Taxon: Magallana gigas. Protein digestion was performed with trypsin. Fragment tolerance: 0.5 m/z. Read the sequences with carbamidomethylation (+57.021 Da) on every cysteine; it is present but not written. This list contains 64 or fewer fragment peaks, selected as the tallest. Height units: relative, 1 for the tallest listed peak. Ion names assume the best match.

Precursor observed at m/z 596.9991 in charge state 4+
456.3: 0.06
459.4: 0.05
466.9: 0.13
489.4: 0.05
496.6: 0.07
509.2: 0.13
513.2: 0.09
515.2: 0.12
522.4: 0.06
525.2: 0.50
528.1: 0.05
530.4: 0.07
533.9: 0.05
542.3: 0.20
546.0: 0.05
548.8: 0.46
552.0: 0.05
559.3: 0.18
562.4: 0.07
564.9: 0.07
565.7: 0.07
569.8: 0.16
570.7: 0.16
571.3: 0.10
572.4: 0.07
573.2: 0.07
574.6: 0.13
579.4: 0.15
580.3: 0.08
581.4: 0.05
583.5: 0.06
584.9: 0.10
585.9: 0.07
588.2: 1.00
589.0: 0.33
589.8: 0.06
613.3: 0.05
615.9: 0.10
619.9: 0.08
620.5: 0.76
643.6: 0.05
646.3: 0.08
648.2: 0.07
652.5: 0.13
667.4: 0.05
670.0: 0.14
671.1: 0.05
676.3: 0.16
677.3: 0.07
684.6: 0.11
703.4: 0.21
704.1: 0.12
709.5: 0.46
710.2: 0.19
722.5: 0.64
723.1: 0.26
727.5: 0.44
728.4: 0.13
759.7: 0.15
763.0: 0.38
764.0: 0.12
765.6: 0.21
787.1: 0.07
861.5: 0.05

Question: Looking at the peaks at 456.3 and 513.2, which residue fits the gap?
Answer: Delta = 56.9; match: glycine (G) (residue mass 57.0).

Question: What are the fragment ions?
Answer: y10²⁺ = 670.0, y11²⁺ +D = 727.5, y12²⁺ +A = 763.0, y18³⁺ = 709.5, b4 = 456.3, b5 +G = 513.2, b6 +Y = 676.3, b8 +GQ = 861.5, b6 M+1 = 677.3

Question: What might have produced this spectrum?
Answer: {"VCPVGYGQADYGNCEDCHKR": 0.99}

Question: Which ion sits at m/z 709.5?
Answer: The m/z 709.5 peak is y18³⁺, meaning the last 18 residues (PVGYGQADYGNCEDCHKR), charge 3+.

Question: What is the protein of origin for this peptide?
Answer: TNFR-Cys domain-containing protein (CGI_10027837, K1QTP2), residues 118 to 137; the same sequence is also encoded elsewhere (other genes: 3).

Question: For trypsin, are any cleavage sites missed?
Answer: Number missed: 1, directly after K19.